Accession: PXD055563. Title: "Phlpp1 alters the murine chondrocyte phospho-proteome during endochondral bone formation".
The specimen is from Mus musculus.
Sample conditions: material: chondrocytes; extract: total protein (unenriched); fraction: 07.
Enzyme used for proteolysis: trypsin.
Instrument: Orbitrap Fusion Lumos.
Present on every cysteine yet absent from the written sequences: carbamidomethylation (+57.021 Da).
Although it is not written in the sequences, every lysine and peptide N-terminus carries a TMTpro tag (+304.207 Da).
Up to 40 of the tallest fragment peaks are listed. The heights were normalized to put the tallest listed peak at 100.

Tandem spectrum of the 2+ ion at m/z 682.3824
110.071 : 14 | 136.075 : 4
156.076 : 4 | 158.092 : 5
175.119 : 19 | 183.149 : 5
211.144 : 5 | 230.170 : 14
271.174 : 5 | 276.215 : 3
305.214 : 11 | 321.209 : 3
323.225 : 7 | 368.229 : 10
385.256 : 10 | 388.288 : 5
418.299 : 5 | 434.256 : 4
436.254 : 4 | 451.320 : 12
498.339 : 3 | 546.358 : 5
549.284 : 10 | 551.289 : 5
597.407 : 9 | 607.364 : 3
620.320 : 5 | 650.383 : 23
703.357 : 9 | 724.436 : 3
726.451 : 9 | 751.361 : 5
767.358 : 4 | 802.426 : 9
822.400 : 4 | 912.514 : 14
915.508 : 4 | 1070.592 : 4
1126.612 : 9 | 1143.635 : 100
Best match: M(+15.99)GEEVIPLR [0.99]
PTMs: oxidation on M1
Calculated monoisotopic mass: 1362.7502 Da
Precursor mass error: +0.1 ppm
Cleavages seen: 6 of 8
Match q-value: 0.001
Order taken from the database: G2-E3, P7-L8
Assigned peaks: 650.383 precursor-CH4SO(2+) | 175.119 y1 | 912.514 y8 | 305.214 tag ion | 385.256 y3 | 368.229 y3-NH3 | 726.451 y6 | 802.426 b5-CH4SO | 597.407 y5 | 703.357 b4-CH4SO | 271.174 y2-NH3 | 158.092 y1-NH3 | 767.358 b4 | 915.508 b6-CH4SO | 498.339 y4